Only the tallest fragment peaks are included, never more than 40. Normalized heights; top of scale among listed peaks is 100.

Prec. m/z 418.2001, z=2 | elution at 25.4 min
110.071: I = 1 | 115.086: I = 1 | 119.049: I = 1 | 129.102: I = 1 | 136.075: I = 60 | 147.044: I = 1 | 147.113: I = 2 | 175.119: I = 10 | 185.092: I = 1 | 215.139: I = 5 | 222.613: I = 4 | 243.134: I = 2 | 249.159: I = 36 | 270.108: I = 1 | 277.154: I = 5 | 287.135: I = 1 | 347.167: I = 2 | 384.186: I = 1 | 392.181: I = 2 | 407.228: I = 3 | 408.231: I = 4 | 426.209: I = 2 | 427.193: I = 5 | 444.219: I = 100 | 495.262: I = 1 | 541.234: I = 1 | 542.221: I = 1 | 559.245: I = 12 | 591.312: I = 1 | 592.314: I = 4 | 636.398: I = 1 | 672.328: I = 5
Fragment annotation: 175.119 [y1 +R], 347.167 [y3 +GD], 444.219 [y4 +P], 222.613 [y4²⁺], 559.245 [y5 +D], 672.328 [y6 +L], 277.154 [b2 +YL], 392.181 [b3 +D], 426.209 [y4-H2O], 427.193 [y4-NH3], 541.234 [y5-H2O], 542.221 [y5-NH3], 249.159 [a2], 270.108 [int DPG], 136.075 [Imm-Y]
Best hit: YLDPGDR
Confidence: 0.99
Chemical formula: C36H54N10O13 | Intensity explained: 88% | Source protein: Rod outer segment membrane protein 1 (ROM1, Q03395) | Residues: 187-193 | Order taken from the database: G5-D6

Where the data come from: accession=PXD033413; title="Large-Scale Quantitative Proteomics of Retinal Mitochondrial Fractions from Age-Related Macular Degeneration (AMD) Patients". Species: Homo sapiens. Sample details: material: retinal pigment epithelium, organelle-enriched fraction; clinical group: early AMD (Minnesota Grading System stage 2). Digestion: trypsin. The mass spectrometer was Orbitrap Fusion Lumos.